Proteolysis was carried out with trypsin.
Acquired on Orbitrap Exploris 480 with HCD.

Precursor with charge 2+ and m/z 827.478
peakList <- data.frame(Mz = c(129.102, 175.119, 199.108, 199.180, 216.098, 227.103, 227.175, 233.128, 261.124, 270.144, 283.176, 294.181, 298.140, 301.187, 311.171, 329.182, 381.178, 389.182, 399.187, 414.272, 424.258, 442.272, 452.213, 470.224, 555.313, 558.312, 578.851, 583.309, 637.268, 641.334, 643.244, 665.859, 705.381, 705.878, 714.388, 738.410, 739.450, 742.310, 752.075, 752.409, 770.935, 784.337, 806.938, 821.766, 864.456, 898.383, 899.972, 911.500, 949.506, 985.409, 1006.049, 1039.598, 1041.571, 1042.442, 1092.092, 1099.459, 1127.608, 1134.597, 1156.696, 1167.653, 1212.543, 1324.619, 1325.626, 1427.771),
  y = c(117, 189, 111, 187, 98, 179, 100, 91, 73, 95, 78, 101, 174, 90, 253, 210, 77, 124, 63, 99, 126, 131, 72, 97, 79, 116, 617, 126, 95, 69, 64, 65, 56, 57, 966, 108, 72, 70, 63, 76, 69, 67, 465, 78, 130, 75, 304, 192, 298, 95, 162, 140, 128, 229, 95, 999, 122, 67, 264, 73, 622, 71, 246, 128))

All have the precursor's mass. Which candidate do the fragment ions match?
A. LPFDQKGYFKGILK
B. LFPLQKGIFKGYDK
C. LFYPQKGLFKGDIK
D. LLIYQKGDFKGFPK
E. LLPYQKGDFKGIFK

LLPYQKGDFKGIFK, candidate E.

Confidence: 0.90
What each peak is: [(129.10, "y1-H2O"), (199.18, "a2"), (227.18, "b2"), (294.18, "y2"), (389.18, "internal PYQ"), (665.86, "y11²⁺"), (705.38, "y12-H2O²⁺"), (705.88, "y12-NH3²⁺"), (714.39, "y12²⁺"), (739.45, "y6"), (770.94, "y13²⁺"), (911.50, "y8"), (1039.60, "y9"), (1167.65, "y10"), (1427.77, "y12")]